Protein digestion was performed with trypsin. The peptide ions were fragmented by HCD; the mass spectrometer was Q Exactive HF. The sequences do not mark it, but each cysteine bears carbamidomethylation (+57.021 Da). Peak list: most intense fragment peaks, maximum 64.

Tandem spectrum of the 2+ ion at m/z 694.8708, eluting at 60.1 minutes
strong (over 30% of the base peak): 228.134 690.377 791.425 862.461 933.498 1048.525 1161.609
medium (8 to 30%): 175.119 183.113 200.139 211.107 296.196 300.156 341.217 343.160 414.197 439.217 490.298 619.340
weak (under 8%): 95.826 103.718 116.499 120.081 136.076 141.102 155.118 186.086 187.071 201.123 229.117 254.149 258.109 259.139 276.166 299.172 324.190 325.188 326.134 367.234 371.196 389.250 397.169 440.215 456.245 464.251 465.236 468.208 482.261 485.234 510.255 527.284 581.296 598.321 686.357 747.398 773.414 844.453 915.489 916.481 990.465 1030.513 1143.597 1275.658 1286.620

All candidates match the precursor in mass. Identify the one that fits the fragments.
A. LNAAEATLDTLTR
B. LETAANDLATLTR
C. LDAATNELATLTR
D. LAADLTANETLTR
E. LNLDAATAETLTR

Candidate E, LNLDAATAETLTR. Compare the matched b and y ions: 8 for A, 5 for B, 8 for C, 7 for D and 17 for E.

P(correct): 99%
Peak labels: 175.119: y1 | 276.166: y2 | 389.250: y3 | 490.298: y4 | 619.340: y5 | 690.377: y6 | 791.425: y7 | 862.461: y8 | 933.498: y9 | 1048.525: y10 | 1161.609: y11 | 1275.658: y12 | 228.134: b2 | 341.217: b3 | 456.245: b4 | 527.284: b5 | 598.321: b6 | 259.139: y2-NH3 | 773.414: y7-H2O | 844.453: y8-H2O | 915.489: y9-H2O | 916.481: y9-NH3 | 1030.513: y10-H2O | 1143.597: y11-H2O | 211.107: b2-NH3 | 324.190: b3-NH3 | 439.217: b4-NH3 | 510.255: b5-NH3 | 581.296: b6-NH3 | 200.139: a2 | 686.357: precursor-NH3(2+) | 187.071: int(DA) | 201.123: int(LD-CO) | 229.117: int(LD) | 258.109: int(DAA) | 300.156: int(LDA) | 343.160: int(NLD) | 414.197: int(NLDA)